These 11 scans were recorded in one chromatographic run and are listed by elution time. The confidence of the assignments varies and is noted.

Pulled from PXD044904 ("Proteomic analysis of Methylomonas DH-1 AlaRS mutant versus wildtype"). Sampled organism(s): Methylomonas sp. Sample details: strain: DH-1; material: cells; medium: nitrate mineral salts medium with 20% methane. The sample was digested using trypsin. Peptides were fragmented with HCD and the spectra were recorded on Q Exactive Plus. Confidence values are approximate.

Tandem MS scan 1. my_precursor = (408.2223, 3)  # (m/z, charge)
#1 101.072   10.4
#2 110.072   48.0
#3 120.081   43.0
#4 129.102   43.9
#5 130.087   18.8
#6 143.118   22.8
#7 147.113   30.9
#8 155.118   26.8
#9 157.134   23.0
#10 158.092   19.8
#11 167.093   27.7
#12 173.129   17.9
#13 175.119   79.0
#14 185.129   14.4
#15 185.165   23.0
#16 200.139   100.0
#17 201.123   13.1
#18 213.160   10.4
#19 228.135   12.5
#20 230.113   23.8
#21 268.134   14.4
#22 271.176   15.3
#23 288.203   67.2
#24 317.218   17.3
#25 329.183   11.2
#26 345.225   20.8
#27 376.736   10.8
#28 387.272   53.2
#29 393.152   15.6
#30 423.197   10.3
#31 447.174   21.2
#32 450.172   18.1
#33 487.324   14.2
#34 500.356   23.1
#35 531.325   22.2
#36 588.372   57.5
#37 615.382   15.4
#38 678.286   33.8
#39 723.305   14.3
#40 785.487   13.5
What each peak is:
| m/z | ion |
|---|---|
| 175.119 | y1 |
| 288.203 | y2 |
| 387.272 | y3 |
| 500.356 | y4 |
| 615.382 | y5 |
| 785.487 | y7 |
| 723.305 | b7 |
| 158.092 | y1-NH3 |
| 271.176 | y2-NH3 |
| 423.197 | int(HGLD) |
| 110.072 | imm(H) |
Top hit: (cam)-GGEHGLDLVLR
Confidence: tentative, 55%
Runners-up: GGEH(cam)GLDLVLR [doubtful, 10%]

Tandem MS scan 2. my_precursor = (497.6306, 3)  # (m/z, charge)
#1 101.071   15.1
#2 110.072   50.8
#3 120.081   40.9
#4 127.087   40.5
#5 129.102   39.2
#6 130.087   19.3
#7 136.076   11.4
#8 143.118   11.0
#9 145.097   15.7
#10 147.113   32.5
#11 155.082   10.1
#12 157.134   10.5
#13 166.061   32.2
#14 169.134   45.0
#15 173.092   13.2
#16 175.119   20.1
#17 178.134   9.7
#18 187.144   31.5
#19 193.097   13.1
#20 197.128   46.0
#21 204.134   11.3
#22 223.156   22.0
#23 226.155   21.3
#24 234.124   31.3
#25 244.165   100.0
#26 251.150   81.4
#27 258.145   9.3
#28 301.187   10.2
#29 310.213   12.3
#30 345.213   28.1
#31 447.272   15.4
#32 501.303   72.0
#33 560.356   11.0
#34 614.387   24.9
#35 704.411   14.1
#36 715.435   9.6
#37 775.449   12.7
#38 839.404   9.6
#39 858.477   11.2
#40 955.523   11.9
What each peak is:
| m/z | ion |
|---|---|
| 147.113 | y1 |
| 244.165 | y2 |
| 345.213 | y3 |
| 501.303 | y5 |
| 614.387 | y6 |
| 715.435 | y7 |
| 251.150 | b2 |
| 447.272 | b4 |
| 560.356 | b5 |
| 704.411 | b7 |
| 775.449 | b8 |
| 129.102 | y1-H2O |
| 130.087 | y1-NH3 |
| 226.155 | y2-H2O |
| 858.477 | b9-H2O |
| 223.156 | a2 |
| 145.097 | int(AT-CO) |
| 155.082 | int(AT-H2O) |
| 169.134 | int(PV-CO) |
| 173.092 | int(AT) |
| 197.128 | int(PV) |
| 258.145 | int(LSG) |
| 310.213 | int(PVL) |
| 110.072 | imm(H) |
Top hit: LHPVLSGATLGVTPK selected as M+1
Confidence: fairly confident, 90%

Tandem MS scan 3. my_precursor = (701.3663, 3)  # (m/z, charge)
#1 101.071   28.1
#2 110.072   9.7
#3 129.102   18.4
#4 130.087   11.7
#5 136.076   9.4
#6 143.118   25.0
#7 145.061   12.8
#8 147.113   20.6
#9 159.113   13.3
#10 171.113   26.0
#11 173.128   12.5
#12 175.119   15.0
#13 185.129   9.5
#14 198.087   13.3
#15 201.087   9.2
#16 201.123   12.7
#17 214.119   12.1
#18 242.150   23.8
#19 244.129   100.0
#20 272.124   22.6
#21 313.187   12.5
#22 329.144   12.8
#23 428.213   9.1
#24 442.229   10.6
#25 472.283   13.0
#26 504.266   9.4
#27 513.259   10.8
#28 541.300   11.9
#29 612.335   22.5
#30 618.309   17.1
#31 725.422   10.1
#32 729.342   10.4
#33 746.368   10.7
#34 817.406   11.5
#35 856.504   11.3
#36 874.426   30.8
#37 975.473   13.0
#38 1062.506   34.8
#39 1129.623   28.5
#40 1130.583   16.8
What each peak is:
| m/z | ion |
|---|---|
| 147.113 | y1 |
| 504.266 | y4 |
| 618.309 | y5 |
| 746.368 | y6 |
| 817.406 | y7 |
| 874.426 | y8 |
| 975.473 | y9 |
| 1062.506 | y10 |
| 171.113 | b2 |
| 428.213 | b4 |
| 541.300 | b5 |
| 612.335 | b6 |
| 725.422 | b7 |
| 129.102 | y1-H2O |
| 130.087 | y1-NH3 |
| 729.342 | y6-NH3 |
| 143.118 | a2 |
| 313.187 | int(QLA) |
| 329.144 | int(AEQ) |
| 442.229 | int(AEQL) |
| 101.071 | imm(Q) |
Top hit: VAEQLALQSVSTGAQNDLEK selected as M+1
Confidence: confident, 99%

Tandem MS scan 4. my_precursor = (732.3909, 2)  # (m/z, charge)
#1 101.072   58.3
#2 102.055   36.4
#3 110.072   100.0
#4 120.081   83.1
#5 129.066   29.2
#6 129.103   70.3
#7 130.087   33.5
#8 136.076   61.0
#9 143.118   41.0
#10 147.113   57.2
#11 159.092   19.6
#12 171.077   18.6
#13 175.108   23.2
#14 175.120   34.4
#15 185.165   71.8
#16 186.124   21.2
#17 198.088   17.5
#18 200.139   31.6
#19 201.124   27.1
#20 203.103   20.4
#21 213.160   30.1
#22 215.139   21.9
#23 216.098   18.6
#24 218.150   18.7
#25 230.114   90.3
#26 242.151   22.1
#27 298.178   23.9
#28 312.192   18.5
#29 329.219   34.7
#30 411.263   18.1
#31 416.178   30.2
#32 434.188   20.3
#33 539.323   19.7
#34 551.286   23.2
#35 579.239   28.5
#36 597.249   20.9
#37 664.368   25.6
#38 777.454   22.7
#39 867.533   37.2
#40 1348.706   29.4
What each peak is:
| m/z | ion |
|---|---|
| 147.113 | y1 |
| 218.150 | y2 |
| 551.286 | y5 |
| 664.368 | y6 |
| 777.454 | y7 |
| 1348.706 | y12 |
| 216.098 | b2 |
| 129.103 | y1-H2O |
| 130.087 | y1-NH3 |
| 200.139 | y2-H2O |
| 201.124 | y2-NH3 |
| 198.088 | b2-H2O |
| 101.072 | imm(Q) |
| 120.081 | imm(F) |
Top hit: NTQQDVLLADFAK selected as M+1
Confidence: fairly confident, 90%

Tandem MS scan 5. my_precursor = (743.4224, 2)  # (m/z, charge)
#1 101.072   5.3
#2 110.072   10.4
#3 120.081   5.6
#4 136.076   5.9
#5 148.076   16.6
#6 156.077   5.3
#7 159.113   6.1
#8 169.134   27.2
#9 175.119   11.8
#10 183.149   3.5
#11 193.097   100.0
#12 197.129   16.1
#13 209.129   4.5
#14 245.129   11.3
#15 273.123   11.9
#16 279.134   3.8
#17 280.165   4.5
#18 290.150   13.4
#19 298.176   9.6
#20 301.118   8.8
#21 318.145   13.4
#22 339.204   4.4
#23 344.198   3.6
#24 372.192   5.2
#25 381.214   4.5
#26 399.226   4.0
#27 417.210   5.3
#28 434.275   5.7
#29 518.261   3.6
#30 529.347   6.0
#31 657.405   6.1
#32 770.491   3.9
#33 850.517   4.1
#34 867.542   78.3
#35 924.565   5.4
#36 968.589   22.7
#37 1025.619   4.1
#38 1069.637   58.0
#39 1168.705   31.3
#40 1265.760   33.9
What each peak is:
| m/z | ion |
|---|---|
| 175.119 | y1 |
| 529.347 | y5 |
| 657.405 | y6 |
| 770.491 | y7 |
| 867.542 | y8 |
| 434.275 | y8^2 |
| 968.589 | y9 |
| 1069.637 | y10 |
| 1168.705 | y11 |
| 1265.760 | y12 |
| 318.145 | b2 |
| 417.210 | b3 |
| 518.261 | b4 |
| 850.517 | y8-NH3 |
| 193.097 | a1 |
| 290.150 | a2 |
| 169.134 | int(PV-CO) |
| 197.129 | int(PV) |
| 280.165 | int(PVT-H2O) |
| 298.176 | int(PVT) |
| 339.204 | int(PLQ) |
| 399.226 | int(PVTT) |
| 101.072 | imm(Q) |
| 136.076 | imm(Y) |
Top hit: (cam)-YPVTTPLQAGLLR
Confidence: fairly confident, 85%

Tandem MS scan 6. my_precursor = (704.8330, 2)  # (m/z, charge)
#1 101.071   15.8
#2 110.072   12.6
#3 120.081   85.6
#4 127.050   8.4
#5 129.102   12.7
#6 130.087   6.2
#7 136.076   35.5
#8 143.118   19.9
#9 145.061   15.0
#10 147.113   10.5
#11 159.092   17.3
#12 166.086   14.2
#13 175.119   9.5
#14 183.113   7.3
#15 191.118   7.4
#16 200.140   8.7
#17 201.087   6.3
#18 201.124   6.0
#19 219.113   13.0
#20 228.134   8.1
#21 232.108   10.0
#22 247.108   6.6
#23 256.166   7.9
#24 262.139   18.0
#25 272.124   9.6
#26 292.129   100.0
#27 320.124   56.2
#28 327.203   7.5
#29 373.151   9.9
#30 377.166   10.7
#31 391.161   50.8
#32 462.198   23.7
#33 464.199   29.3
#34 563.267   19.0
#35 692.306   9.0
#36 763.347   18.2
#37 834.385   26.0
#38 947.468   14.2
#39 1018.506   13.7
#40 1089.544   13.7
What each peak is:
| m/z | ion |
|---|---|
| 147.113 | y1 |
| 262.139 | y2 |
| 377.166 | y3 |
| 464.199 | y4 |
| 563.267 | y5 |
| 692.306 | y6 |
| 763.347 | y7 |
| 834.385 | y8 |
| 947.468 | y9 |
| 1018.506 | y10 |
| 1089.544 | y11 |
| 320.124 | b2 |
| 391.161 | b3 |
| 462.198 | b4 |
| 129.102 | y1-H2O |
| 130.087 | y1-NH3 |
| 373.151 | b3-H2O |
| 145.061 | a1 |
| 292.129 | a2 |
| 191.118 | int(FA-CO) |
| 201.087 | int(AE) |
| 219.113 | int(FA) |
| 256.166 | int(AAL) |
| 272.124 | int(AAE) |
| 327.203 | int(AALA) |
| 120.081 | imm(F) |
Top hit: (cam)-DFAALAAEVSDDK
Confidence: tentative, 60%
Runners-up: D(cam)FAALAAEVSDDK [doubtful, 10%]

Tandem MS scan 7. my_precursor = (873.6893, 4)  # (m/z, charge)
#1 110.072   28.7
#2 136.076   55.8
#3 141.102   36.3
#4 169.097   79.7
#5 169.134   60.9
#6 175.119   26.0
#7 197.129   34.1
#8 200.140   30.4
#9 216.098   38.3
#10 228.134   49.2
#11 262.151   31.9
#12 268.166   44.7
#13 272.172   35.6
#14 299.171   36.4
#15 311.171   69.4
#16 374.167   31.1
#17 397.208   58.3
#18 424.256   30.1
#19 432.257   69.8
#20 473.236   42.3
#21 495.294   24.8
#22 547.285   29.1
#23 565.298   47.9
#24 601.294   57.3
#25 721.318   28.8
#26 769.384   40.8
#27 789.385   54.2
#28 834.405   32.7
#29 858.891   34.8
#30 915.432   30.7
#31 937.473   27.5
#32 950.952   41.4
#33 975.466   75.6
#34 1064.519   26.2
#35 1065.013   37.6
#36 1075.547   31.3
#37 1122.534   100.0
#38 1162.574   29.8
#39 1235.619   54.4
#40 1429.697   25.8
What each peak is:
| m/z | ion |
|---|---|
| 175.119 | y1 |
| 262.151 | y2 |
| 432.257 | y4 |
| 547.285 | y5 |
| 789.385 | y7 |
| 975.466 | y8 |
| 1122.534 | y9 |
| 1235.619 | y10 |
| 1429.697 | y12 |
| 858.891 | y15^2 |
| 915.432 | y16^2 |
| 950.952 | y17^2 |
| 1064.519 | y19^2 |
| 1162.574 | y21^2 |
| 374.167 | b4 |
| 473.236 | b5 |
| 601.294 | b6 |
| 769.384 | b8 |
| 937.473 | b10 |
| 141.102 | int(PA-CO) |
| 169.097 | int(PA) |
| 169.134 | int(PV-CO) |
| 197.129 | int(PV) |
| 200.140 | int(QV-CO) |
| 216.098 | int(SQ) |
| 228.134 | int(QV) |
| 268.166 | int(PAV) |
| 299.171 | int(NLA) |
| 311.171 | int(PVN) |
| 397.208 | int(PAVE) |
| 424.256 | int(PVNL) |
| 495.294 | int(PVNLA) |
| 565.298 | int(PAPAVE) |
| 110.072 | imm(H) |
| 1065.013 | y19^2 M+1 |
Top hit: ASSQVQPAPAVEPVNLAIDGDGHLFWNQDAVSR selected as M+3
Confidence: confident, 99%

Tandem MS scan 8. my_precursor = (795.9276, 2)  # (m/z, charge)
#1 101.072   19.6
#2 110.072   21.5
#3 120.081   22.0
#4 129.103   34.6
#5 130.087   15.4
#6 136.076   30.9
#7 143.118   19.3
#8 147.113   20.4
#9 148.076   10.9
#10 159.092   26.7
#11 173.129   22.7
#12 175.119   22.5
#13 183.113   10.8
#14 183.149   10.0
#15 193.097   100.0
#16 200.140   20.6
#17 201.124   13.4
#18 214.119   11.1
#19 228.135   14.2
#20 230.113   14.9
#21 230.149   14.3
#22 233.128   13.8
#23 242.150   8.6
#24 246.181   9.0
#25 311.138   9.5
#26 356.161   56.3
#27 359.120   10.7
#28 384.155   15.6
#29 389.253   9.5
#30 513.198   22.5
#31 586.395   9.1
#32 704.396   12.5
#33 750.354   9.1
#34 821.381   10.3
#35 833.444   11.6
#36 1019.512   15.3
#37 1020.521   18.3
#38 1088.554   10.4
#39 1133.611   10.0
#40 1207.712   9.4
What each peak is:
| m/z | ion |
|---|---|
| 147.113 | y1 |
| 246.181 | y2 |
| 586.395 | y5 |
| 1207.712 | y10 |
| 384.155 | b2 |
| 513.198 | b3 |
| 129.103 | y1-H2O |
| 130.087 | y1-NH3 |
| 193.097 | a1 |
| 356.161 | a2 |
| 200.140 | int(LN-CO) |
| 228.135 | int(LN) |
| 110.072 | imm(H) |
| 136.076 | imm(Y) |
Top hit: (cam)-YYEIEHLLNLVK
Confidence: tentative, 40%

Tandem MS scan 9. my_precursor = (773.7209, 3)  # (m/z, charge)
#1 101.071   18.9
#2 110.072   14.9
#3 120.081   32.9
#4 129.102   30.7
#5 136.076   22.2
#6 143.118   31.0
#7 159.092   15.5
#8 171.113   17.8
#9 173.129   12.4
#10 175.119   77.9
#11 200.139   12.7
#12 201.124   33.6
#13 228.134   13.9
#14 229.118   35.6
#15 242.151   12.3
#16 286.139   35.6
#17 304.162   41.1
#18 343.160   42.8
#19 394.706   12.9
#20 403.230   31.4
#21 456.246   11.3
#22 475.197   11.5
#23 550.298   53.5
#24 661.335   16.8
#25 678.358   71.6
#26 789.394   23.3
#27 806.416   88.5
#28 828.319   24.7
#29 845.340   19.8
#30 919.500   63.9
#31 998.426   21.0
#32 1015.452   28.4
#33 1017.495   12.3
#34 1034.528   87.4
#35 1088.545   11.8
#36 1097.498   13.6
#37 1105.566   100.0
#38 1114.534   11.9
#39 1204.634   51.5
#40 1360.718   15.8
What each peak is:
| m/z | ion |
|---|---|
| 175.119 | y1 |
| 304.162 | y2 |
| 403.230 | y3 |
| 550.298 | y4 |
| 678.358 | y5 |
| 806.416 | y6 |
| 919.500 | y7 |
| 1034.528 | y8 |
| 1105.566 | y9 |
| 1204.634 | y10 |
| 1360.718 | y12 |
| 229.118 | b2 |
| 343.160 | b3 |
| 456.246 | b4 |
| 845.340 | b8 |
| 1015.452 | b10 |
| 661.335 | y5-NH3 |
| 789.394 | y6-NH3 |
| 394.706 | y6-H2O^2 |
| 1017.495 | y8-NH3 |
| 1088.545 | y9-NH3 |
| 828.319 | b8-NH3 |
| 998.426 | b10-NH3 |
| 1097.498 | b11-NH3 |
| 201.124 | a2 |
| 143.118 | int(LG-CO) |
| 171.113 | int(LG) |
| 200.139 | int(NL-CO) |
| 228.134 | int(NL) |
| 242.151 | int(LQ) |
| 286.139 | int(DGI) |
| 101.071 | imm(Q) |
| 120.081 | imm(F) |
Top hit: IDNLGC(cam)DGIGVVADLQQFVER selected as M+1
Confidence: confident, 99%

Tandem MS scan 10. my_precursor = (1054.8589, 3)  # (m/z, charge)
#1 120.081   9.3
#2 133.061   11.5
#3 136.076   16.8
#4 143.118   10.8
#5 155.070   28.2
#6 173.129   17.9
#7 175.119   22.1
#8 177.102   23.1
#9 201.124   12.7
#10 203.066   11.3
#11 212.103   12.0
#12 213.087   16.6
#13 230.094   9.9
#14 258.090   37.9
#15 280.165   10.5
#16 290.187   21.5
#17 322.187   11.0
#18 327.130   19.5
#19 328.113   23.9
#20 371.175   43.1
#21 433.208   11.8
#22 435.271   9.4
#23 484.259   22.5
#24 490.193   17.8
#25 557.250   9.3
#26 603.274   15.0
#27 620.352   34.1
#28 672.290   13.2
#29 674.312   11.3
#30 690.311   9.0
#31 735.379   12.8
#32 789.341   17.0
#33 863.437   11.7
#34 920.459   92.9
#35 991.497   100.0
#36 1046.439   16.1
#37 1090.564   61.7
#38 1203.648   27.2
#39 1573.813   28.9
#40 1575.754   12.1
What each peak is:
| m/z | ion |
|---|---|
| 175.119 | y1 |
| 322.187 | y2 |
| 435.271 | y3 |
| 620.352 | y5 |
| 735.379 | y6 |
| 863.437 | y7 |
| 920.459 | y8 |
| 991.497 | y9 |
| 1090.564 | y10 |
| 1203.648 | y11 |
| 1573.813 | y14 |
| 201.124 | b2 |
| 690.311 | b6 |
| 280.165 | b3-H2O |
| 173.129 | a2 |
| 213.087 | int(PD) |
| 230.094 | int(PC(cam)-CO) |
| 258.090 | int(PC(cam)) |
| 327.130 | int(PDN) |
| 371.175 | int(PC(cam)L) |
| 484.259 | int(PC(cam)LL) |
| 490.193 | int(PDNY) |
| 603.274 | int(PDNYL) |
| 674.312 | int(PDNYLA) |
| 120.081 | imm(F) |
| 136.076 | imm(Y) |
Top hit: SLPDNYLADAADIQTPC(cam)LLVAGQDNALFR selected as M+1
Confidence: fairly confident, 90%

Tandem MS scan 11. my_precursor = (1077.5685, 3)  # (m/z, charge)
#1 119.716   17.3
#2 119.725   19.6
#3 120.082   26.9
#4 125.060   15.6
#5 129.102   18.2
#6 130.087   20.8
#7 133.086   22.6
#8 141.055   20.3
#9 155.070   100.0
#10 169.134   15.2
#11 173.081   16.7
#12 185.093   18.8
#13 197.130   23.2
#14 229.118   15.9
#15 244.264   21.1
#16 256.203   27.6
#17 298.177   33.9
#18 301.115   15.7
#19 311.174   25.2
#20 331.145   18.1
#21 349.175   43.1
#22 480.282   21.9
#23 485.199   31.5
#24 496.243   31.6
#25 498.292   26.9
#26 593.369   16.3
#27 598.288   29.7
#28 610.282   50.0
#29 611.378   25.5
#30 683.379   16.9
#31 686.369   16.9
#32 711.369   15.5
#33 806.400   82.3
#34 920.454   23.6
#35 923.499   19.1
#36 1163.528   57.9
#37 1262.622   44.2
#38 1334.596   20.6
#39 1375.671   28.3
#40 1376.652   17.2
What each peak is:
| m/z | ion |
|---|---|
| 349.175 | y3 |
| 496.243 | y4 |
| 610.282 | y5 |
| 806.400 | y7 |
| 920.454 | y8 |
| 1163.528 | y10 |
| 1262.622 | y11 |
| 1375.671 | y12 |
| 129.102 | y1-H2O |
| 130.087 | y1-NH3 |
| 185.093 | b2-H2O |
| 298.177 | b3-H2O |
| 498.292 | b5-H2O |
| 611.378 | b6-H2O |
| 169.134 | int(PV-CO) |
| 197.130 | int(PV) |
| 229.118 | int(VE) |
| 301.115 | int(NGE) |
| 311.174 | int(NPV) |
| 331.145 | int(LGC(cam)) |
| 485.199 | int(PSNGE) |
| 598.288 | int(PSNGEL) |
| 120.082 | imm(F) |
Top hit: TTLLSILGC(cam)LLAPSNGELLVENNPVNFSDK selected as M+2
Confidence: fairly confident, 85%